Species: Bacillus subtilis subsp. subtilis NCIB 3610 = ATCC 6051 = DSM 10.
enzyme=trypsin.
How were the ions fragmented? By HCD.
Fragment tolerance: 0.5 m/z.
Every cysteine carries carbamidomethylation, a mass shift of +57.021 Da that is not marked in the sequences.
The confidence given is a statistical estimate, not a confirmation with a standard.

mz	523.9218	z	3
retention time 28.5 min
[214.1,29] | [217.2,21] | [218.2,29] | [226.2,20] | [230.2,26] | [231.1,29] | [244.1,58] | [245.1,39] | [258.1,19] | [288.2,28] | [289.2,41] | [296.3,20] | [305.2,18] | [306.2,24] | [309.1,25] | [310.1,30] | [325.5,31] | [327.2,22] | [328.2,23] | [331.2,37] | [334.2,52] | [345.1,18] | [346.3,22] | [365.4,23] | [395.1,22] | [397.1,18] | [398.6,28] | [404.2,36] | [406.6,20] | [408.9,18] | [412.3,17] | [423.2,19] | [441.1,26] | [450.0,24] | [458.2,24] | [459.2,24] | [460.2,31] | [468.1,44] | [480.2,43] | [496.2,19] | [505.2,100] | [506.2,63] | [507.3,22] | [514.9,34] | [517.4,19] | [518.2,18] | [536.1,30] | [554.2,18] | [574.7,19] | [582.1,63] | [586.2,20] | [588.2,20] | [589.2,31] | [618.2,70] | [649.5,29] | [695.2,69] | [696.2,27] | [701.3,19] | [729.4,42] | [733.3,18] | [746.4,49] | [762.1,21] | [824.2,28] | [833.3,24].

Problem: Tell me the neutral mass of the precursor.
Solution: The calculation (m/z − 1.00728) × 3 returns 1568.744 Da.

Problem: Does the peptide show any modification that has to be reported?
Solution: The answer is no.

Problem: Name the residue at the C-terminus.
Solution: That is lysine (K).

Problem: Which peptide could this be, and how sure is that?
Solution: {"SDGHANLEQITDAAK": "almost certain, 99%"}

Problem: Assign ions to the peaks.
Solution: 218.2 is y2+; 289.2 is y3+; 397.1 is b4+; 404.2 is y4+; 468.1 is b5+; 505.2 is y5+; 582.1 is b6+; 618.2 is y6+; 695.2 is b7+; 696.2 is b7+ M+1; 746.4 is y7+; 824.2 is b8+

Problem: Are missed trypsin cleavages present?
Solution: No missed sites.